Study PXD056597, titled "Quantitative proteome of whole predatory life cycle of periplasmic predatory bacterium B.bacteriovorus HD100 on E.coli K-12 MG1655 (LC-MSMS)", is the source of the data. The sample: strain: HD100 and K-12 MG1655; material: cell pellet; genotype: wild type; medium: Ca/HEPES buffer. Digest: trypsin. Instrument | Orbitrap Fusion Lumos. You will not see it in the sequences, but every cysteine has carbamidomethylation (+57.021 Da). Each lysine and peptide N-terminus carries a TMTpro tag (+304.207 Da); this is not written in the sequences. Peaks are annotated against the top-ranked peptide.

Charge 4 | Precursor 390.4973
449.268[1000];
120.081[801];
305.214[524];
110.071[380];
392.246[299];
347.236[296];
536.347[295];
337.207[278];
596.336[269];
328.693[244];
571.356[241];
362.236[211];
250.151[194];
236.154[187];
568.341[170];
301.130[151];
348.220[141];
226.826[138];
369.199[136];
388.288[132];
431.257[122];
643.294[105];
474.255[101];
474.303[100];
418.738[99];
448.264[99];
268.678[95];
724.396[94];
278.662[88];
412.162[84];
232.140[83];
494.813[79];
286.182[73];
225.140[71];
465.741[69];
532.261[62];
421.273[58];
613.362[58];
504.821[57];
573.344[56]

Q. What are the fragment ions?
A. 110.071 -> immonium H | 250.151 -> b2 2+ | 278.662 -> b3 2+ | 286.182 -> y5 2+ | 305.214 -> tag ion | 362.236 -> b1 | 474.303 -> y4 | 494.813 -> b4 2+ | 571.356 -> y5

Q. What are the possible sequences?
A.
  GHGKPLSVR	confident, 99%

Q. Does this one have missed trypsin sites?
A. Missed sites: 0.

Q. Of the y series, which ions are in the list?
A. y4 and y5.